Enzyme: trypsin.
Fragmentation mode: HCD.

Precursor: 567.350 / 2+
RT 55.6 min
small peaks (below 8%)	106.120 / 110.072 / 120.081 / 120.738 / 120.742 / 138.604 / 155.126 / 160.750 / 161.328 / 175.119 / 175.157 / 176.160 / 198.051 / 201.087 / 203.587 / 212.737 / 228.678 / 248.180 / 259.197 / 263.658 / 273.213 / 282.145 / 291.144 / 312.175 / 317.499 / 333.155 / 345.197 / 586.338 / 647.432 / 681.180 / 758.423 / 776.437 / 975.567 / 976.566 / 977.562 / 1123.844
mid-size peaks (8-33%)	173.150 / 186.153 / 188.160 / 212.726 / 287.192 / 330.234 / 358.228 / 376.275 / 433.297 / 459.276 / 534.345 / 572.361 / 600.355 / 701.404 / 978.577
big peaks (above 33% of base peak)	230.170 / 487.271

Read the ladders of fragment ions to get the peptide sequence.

A neutral mass of 1132.685 Da follows from the precursor at m/z 567.350 with charge 2+.

Here is the y series, read from the C-terminus and starting from water plus a proton (19.018):
y1 376.275: +357.257 = K(+229.16)
y2 433.297: +57.022 = G
y3 534.345: +101.048 = T
y4 647.432: +113.087 = L/I
Mass difference, last y ion to MH+: 486.26 = a gap that may be A + W, or C(+57.02) + P, or E + Q, after taking off the terminal +229.16 (this step gives no order)

For the b series, read from the N-terminus and start from a proton (1.007):
b1 287.192: +286.185 = G with the terminal +229.16
b2 358.228: +71.036 = A
b3 487.271: +129.043 = E
b4 600.355: +113.084 = L/I
b5 701.404: +101.049 = T
b6 758.423: +57.019 = G
End of the b ladder to MH+ - H2O: 357.26 = K(+229.16)

The peptide in the match is [+229.1629]-GAEITGK[+229.1629], at 1132.686 Da by calculation. Caveat: nothing in these steps tells L from I.

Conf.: very strong, 99%
Assignments: 376.275 is y1 +K[+229.1629], 433.297 is y2 +G, 534.345 is y3 +T, 647.432 is y4 +I, 287.192 is b1 +[+229.1629]-G, 358.228 is b2 +A, 487.271 is b3 +E, 600.355 is b4 +I, 701.404 is b5 +T, 758.423 is b6 +G, 259.197 is a1, 330.234 is a2, 459.276 is a3, 572.361 is a4, 201.087 is int. AE, 230.170 is intact tag